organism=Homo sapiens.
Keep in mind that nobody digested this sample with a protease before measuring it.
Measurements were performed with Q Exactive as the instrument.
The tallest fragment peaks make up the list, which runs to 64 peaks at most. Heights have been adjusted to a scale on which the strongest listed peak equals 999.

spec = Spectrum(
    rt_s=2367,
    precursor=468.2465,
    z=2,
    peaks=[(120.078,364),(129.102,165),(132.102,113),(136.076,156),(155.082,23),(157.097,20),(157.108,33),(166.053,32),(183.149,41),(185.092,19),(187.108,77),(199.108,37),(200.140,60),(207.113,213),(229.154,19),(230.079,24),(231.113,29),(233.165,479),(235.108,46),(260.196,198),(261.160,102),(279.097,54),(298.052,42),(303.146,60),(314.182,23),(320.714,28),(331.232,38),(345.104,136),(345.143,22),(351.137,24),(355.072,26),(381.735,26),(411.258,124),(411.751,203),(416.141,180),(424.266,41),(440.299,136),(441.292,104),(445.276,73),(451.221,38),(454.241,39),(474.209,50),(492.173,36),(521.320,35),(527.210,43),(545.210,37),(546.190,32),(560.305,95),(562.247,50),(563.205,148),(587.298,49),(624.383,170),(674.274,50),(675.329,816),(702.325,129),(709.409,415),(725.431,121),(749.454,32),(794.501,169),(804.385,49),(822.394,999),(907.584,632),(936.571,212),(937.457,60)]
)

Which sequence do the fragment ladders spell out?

The 2+ precursor ion, m/z 468.2465, has neutral mass 934.478 Da.

With water plus a proton (19.018) as the starting point, the y ladder from the C-terminus reads:
y1 132.102: +113.084 = L/I
y2 260.196: +128.094 = K
y3 331.232: +71.036 = A
y4 445.276: +114.044 = N
y5 560.305: +115.029 = D
y6 675.329: +115.024 = D
y7 822.394: +147.065 = F
From the last y ion up to MH+: 113.09 = L/I

Start at 1.007 (a proton) and follow the b series from the N-terminus:
b2 261.160: +260.153 = perhaps F + L/I (order unknown)
b(n) 804.385: +543.225 = a stretch of undetermined residues
MH+ minus water minus the last b ion: 113.09 = L/I

It matches IFDDNAKL, which is 934.476 Da by calculation. Note that the steps do not separate L from I.

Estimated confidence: very high
Fragment ions:
y1	132.102
a2	233.165
y2	260.196
b2	261.160
internal NAK	314.182
y3	331.232
internal DDN	345.104
internal DDNA	416.141
y4	445.276
internal FDDN	492.173
y5	560.305
y6	675.329
b7	804.385
y7	822.394